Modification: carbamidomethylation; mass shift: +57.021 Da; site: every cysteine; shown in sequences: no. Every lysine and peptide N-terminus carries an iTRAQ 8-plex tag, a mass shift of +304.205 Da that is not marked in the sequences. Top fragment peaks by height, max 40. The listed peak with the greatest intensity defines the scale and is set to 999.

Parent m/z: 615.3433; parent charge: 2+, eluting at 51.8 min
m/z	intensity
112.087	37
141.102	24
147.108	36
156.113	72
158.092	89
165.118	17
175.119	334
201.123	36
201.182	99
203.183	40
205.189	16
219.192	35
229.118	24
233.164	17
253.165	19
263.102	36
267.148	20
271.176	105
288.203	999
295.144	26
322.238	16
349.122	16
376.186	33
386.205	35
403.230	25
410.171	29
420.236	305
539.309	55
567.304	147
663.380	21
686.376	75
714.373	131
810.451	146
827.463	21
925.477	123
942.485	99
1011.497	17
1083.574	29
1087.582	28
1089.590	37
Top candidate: DFFIDLR, probability 0.99
Formula: C51[13C]7H88N13[15N]O15; Calculated monoisotopic mass: 1228.6759 Da; Error: -3.1 ppm; Cleavages seen: 6 of 6; Cleavage: one end was not made by the enzyme; Residues the ladder does not order: none
What each peak is: 112.087 is immonium R-NH3; 158.092 is y1-NH3; 175.119 is y1; 201.123 is internal ID-CO; 229.118 is internal ID; 267.148 is internal FF-CO; 271.176 is y2-NH3; 288.203 is y2; 295.144 is internal FF; 376.186 is internal FID; 386.205 is y3-NH3; 403.230 is y3; 420.236 is b1; 539.309 is a2; 567.304 is b2; 663.380 is y5; 686.376 is a3; 714.373 is b3; 810.451 is y6; 827.463 is b4; 942.485 is b5

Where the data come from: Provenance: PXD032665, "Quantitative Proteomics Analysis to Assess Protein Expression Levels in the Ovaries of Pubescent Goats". The sample originates from Capra hircus. Recorded for this sample: strain: Anhui white goat; material: ovary; itraq mix: prepubertal and pubertal ovaries. Peptides were produced with trypsin as the protease. Acquisition instrument: Q Exactive HF.